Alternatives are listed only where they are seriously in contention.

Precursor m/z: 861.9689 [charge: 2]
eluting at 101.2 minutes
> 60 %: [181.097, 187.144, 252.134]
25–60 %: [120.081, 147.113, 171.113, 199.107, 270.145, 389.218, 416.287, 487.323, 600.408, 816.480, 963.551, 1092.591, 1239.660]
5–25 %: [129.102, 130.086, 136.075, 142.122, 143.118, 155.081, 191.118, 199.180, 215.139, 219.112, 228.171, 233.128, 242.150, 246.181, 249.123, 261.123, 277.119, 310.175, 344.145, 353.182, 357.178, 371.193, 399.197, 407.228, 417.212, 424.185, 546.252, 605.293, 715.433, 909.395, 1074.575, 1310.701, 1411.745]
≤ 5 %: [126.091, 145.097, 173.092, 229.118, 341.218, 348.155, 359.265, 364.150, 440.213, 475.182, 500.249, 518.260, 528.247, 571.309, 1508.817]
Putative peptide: TIPTAFEFTDIAGIVK
How sure: 99%
Runners-up: none found
Mods: none; Theoretical neutral mass: 1721.9240 Da; Intensity explained: 84%; Bond coverage: 14 of 15; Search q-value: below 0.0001; Source protein: Ribosome-binding ATPase YchF (ychF, A0A0B6ALM3); Residues: 63-78; Measured neutral mass: 1721.923 Da; Residues the ladder does not order: T1-I2
Assignments:
immonium F 120.08
y1-H2O 129.10
y1-NH3 130.09
internal-GI-CO 143.12
internal-TA-CO 145.10
y1 147.11
internal-TA-H2O 155.08
internal-GI 171.11
internal-TA 173.09
internal-PT-H2O 181.10
a2 187.14
internal-AF-CO 191.12
internal-PT 199.11
b2 215.14
internal-AF 219.11
y2-H2O 228.17
internal-DI 229.12
internal-IAG 242.15
y2 246.18
internal-FT 249.12
internal-PTA-H2O 252.13
internal-PTA 270.15
internal-FE 277.12
internal-AGIV 341.22
internal-AFE 348.16
internal-DIAG 357.18
y3 359.27
internal-FTD 364.15
y4 416.29
internal-PTAF 417.21
internal-FEF 424.19
y5 487.32
internal-PTAFE 546.25
y6 600.41
y7 715.43
y8 816.48
y9 963.55
y10-H2O 1074.58
y10 1092.59
y11 1239.66
y12 1310.70
y13 1411.75

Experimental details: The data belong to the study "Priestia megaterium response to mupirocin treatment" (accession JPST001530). Sample species: Priestia megaterium NBRC 15308 = ATCC 14581. Proteomic analysis of Priestia megaterium cells on a Q Exactive mass spectrometer. Recorded for this sample: strain: NBRC 15308 (ATCC 14581). The proteins underwent trypsin digestion. Acquisition was done on Q Exactive.